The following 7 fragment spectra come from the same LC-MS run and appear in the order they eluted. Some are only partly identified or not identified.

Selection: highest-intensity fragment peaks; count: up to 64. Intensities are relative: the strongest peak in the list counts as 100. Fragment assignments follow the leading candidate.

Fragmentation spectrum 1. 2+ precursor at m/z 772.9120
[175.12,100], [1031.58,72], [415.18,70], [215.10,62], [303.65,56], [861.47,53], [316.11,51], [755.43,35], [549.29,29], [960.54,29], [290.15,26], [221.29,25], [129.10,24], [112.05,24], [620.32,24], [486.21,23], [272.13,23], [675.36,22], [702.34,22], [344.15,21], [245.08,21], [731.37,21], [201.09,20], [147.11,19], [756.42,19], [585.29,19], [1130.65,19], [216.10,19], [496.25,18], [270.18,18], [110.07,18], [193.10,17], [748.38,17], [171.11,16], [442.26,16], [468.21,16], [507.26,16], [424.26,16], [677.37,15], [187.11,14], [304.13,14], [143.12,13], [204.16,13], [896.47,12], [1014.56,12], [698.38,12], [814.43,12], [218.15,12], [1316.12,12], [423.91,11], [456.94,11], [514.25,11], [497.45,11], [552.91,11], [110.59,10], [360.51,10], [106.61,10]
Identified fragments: y1 +K 147.11; y2 +A 218.15; y4 +H[Carbamidomethyl]H 549.29; y5 +A 620.32; y6 +Q 748.38; y7 +L 861.47; y8 +V 960.54; y9 +A 1031.58; y10 +V 1130.65; b2 +VD 215.10; b3 +E 344.15; b4 +A 415.18; b5 +V 514.25; b6 +A 585.29; y1-H2O 129.10; y9-NH3 1014.56; a2 187.11; int(VAV) 270.18; int(DEA) 316.11; imm(H) 110.07
Match: VDEAVAVLQAH[Carbamidomethyl]HAK (less likely, 35%); else VDEAVAVLQAHH[Carbamidomethyl]AK (less likely, 35%)

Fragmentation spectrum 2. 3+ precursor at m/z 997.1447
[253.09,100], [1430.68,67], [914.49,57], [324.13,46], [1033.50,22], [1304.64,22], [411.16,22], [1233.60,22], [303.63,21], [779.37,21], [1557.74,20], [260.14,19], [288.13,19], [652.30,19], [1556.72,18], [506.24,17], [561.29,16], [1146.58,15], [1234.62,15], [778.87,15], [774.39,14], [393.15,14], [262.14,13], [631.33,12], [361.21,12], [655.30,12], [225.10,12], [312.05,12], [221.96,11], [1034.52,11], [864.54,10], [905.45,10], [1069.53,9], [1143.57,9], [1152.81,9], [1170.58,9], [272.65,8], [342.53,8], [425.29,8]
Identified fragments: y2 +DK 262.14; y12 1233.60; y13 +A 1304.64; b14 1557.74
Match: GYAFAEYLDPTLTDQAIAGLN[Deamidated]GM[Oxidation]QLGDK (less likely, 30%); else GYAFAEYLDPTLTDQAIAGLNGM[Oxidation]Q[Deamidated]LGDK (less likely, 25%)

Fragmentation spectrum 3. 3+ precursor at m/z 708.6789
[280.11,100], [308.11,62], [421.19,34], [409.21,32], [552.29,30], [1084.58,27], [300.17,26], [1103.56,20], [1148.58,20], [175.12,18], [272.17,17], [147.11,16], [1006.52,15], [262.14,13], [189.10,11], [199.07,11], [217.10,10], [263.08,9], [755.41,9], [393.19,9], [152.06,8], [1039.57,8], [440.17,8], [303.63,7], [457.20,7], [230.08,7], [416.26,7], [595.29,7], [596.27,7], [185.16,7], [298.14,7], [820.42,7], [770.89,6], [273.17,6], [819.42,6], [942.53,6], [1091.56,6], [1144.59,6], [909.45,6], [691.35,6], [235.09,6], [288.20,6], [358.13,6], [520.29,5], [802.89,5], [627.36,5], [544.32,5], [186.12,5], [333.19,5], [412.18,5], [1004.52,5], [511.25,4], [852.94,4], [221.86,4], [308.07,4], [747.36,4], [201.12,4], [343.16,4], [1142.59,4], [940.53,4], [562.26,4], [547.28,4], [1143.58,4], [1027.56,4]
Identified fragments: y1 +R 175.12; y2 +I 288.20; y3 +Q 416.26; y4 +Q 544.32; y5 +M[Oxidation] 691.35; y6 +Q 819.42; y7 +K[Carbamidomethyl] 1004.52; y8 +S 1091.56; y9 +G 1148.58; y14^2+ 802.89; b2 +C[Carbamidomethyl]F 308.11; b3 +I 421.19; y5-CH4SO 627.36; y6-CH4SO 755.41; y7-CH4SO 940.53; y8-CH4SO 1027.56; y9-CH4SO 1084.58; y14-CH4SO^2+ 770.89; a2 280.11; a3 393.19; int(VGAD) 343.16; int(GADN) 358.13; y6 M+1 820.42
Match: C[Carbamidomethyl]FIVGADNVGSK[Carbamidomethyl]QM[Oxidation]QQIR (highly likely, 90%)

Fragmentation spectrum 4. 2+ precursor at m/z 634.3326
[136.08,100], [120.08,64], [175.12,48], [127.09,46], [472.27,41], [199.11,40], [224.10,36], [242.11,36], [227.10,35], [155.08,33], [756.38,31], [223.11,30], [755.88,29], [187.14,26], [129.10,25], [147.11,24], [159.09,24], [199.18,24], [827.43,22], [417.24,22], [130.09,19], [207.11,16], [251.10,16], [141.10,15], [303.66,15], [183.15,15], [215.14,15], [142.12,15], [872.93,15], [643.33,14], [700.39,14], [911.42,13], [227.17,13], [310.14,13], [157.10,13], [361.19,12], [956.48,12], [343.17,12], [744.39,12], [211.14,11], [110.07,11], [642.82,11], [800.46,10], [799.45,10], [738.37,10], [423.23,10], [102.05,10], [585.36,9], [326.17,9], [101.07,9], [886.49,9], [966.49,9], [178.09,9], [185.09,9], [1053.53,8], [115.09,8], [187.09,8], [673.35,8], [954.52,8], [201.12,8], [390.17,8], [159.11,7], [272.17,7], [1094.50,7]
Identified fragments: y1 +K 147.11; y2 +M[Dioxidation] 310.14; y3 +L 423.23; y6 +YLQ 827.43; y7 +E 956.48; y8 +P 1053.53; b2 +LT 215.14; y1-H2O 129.10; y1-NH3 130.09; a2 187.14; int(PEY) 390.17; int(PEYLQL) 744.39; imm(Q) 101.07; imm(E) 102.05; imm(Y) 136.08
Match: LTPEYLQLM[Dioxidation]K (more likely than not, 75%)

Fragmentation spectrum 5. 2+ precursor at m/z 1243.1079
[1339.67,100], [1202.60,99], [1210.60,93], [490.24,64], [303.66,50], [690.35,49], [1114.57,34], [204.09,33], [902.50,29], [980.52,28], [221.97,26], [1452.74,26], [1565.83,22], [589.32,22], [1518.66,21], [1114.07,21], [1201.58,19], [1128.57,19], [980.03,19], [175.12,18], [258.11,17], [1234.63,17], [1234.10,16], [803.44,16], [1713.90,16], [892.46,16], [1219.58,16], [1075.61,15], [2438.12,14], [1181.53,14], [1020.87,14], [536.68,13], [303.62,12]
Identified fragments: y1 +R 175.12; y5 490.24; y6 +V 589.32; y7 +T 690.35; y8 +I 803.44; y9 +V 902.50; y12 +GQD 1202.60; y13 +H 1339.67; y14 +L 1452.74; y15 +L 1565.83; y17^2+ +AM[Oxidation] 892.46; y11-NH3 1128.57; precursor-CH4SO^2+ 1210.60; precursor-NH3^2+ 1234.10; int(AEG) 258.11
Match: GTAEGAVDAM[Oxidation]LLHGQDVITVSNGGR via the M+1 peak (highly likely, 90%)

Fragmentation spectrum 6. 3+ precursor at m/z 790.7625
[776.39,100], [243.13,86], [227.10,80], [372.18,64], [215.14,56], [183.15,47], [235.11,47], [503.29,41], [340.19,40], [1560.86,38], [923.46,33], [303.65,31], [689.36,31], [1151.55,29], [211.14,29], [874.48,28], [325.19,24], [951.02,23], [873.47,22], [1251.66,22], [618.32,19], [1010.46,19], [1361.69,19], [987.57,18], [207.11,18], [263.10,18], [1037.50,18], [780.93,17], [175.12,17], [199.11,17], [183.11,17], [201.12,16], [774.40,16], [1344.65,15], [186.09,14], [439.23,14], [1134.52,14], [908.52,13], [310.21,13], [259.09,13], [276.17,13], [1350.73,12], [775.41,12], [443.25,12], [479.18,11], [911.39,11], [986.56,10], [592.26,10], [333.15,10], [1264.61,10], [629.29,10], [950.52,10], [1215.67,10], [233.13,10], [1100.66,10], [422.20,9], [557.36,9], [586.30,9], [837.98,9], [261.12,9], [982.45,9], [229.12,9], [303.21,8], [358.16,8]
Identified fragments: y7 908.52; y10 +VED 1251.66; y11 +V 1350.73; y13 +PL 1560.86; y13^2+ 780.93; y16^2+ +PEL 950.52; b2 +IE 243.13; b3 +E 372.18; a2 215.14; int(PLV) 310.21; int(PEL) 340.19; int(EEV) 358.16
Match: IEEVPELPLVVEDK[Carbamidomethyl]VEGYKK (less likely, 20%); else IEEVPELPLVVEDKVEGYK[Carbamidomethyl]K (less likely, 15%)

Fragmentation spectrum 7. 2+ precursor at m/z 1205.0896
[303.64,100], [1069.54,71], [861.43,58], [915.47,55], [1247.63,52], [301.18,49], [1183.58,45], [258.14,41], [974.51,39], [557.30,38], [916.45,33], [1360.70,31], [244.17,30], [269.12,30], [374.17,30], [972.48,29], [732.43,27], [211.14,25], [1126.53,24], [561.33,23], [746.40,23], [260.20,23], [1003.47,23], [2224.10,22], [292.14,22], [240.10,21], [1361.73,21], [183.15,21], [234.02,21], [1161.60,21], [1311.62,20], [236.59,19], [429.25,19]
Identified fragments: y2 +LK 260.20; y7 746.40; y8 +D 861.43; y9 +L 974.51; b3 +SGL 258.14
Match: SGLC[Carbamidomethyl]IEASSRIMELDSNDGLLK via the M+1 peak (about even, 60%)

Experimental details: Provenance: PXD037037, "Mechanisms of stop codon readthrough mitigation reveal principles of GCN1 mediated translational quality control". Species in the dataset: Caenorhabditis elegans and Homo sapiens. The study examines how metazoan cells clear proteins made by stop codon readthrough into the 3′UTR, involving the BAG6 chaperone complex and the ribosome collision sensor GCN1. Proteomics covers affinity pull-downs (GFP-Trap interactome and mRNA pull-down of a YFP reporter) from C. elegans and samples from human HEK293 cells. The proteins had been digested by trypsin. How were the spectra acquired? On Q Exactive HF, using HCD.